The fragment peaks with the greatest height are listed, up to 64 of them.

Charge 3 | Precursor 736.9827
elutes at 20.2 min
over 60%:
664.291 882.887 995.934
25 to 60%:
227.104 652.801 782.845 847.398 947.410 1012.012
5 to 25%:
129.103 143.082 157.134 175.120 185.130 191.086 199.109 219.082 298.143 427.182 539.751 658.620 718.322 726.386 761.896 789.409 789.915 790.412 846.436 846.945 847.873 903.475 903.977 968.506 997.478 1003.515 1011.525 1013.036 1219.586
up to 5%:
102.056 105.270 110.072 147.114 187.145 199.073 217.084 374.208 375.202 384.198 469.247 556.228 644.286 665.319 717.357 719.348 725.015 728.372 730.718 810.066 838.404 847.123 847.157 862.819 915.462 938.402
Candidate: SMPEAEEMPEAERMSEAER
Match confidence: 0.99
Modified residues: none
Formula: C87H141N25O36S3
Monoisotopic mass: 2207.9133 Da
Mass error: +5.9 ppm
Bond coverage: 9 of 18
Protein: 2Fe-2S ferredoxin-type iron-sulfur binding domain protein (DEACI_0299, A0A8S0Y0B7)
Precursor neutral mass: 2207.926 Da
Stretches of unproven order: S1-M2, A5-E6, P9-E10, A11-E16, A17-E18
Marked peaks:
  175.120 y1
  375.202 y3
  539.751 y9++
  652.801 y11++
  718.322 y12++
  782.845 y13++
  882.887 y15++
  947.410 y16++
  995.934 y17++
  664.291 y17+++
  219.082 b2
  644.286 y11-NH3++
  938.402 y16-H2O++
  191.086 a2
  298.143 internal PEA
  556.228 internal PEAEE
  102.056 immonium E

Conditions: The sample was obtained from Acididesulfobacillus acetoxydans. The protein sample was treated with trypsin for digestion. Mass spectrometer: Orbitrap Exploris 480. Fragmentation method: HCD.